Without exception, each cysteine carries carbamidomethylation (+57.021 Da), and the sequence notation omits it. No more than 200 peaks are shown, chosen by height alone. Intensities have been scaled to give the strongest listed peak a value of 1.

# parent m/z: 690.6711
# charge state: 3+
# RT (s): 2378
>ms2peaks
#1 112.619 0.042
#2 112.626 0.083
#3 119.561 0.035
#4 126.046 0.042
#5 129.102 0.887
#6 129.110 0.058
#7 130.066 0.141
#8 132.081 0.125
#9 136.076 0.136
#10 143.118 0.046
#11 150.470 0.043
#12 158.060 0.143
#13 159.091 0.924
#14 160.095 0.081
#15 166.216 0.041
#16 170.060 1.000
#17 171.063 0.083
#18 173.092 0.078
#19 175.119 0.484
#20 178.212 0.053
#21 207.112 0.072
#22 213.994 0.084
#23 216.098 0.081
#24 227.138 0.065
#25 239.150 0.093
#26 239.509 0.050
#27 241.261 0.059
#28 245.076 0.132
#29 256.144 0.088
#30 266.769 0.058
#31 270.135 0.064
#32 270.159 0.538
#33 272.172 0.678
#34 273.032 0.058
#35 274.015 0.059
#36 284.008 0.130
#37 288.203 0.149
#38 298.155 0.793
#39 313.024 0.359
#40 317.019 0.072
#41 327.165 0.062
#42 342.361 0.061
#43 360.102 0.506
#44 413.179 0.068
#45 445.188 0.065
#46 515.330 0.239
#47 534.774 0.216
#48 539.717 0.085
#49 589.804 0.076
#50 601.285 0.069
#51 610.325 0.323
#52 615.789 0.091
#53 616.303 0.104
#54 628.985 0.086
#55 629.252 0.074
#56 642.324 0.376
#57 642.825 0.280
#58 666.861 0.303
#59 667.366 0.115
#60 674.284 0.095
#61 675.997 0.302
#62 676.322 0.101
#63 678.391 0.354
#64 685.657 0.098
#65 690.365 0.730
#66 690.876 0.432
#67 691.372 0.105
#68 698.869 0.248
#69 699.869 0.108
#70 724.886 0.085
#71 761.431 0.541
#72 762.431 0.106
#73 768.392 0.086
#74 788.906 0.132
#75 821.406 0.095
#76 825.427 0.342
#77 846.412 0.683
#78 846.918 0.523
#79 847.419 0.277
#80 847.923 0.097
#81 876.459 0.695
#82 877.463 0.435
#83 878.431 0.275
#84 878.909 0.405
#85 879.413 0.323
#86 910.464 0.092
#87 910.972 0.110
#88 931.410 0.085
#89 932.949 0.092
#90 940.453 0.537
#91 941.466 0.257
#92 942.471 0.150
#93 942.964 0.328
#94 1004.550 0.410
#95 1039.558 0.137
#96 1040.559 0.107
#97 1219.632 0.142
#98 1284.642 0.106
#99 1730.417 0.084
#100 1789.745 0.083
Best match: WKDEDISQKDM(+15.99)YNIIR
Confidence: near certain, 99%
Mods: oxidation on M11
Theoretical neutral mass: 2068.9888 Da
Protein: Holocytochrome c-type synthase (HCCS, P53701)
Protein's organism: Homo sapiens
Stretches of unproven order: W1-D5, S7-Q8, N13-I14
Assigned peaks:
immonium Y	136.076
immonium W	159.091
immonium W+i	160.095
y1	175.119
y2	288.203
b2-NH3	298.155
internal DED	360.102
b3-NH3	413.179
y4	515.330
y8^2	534.774
y9-H2O^2	589.804
y10-CH4SO^2	610.325
y10^2	642.324
y10^2+i	642.825
b5	674.284
y5	678.391
y11^2	698.869
y6-CH4SO	761.431
y6-CH4SO+i	762.431
y6	825.427
y7-CH4SO	876.459
y7-CH4SO+i	877.463
y7	940.453
y8-CH4SO	1004.550

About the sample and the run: The sample derives from Homo sapiens. The protease here was trypsin. Dissociation method: HCD.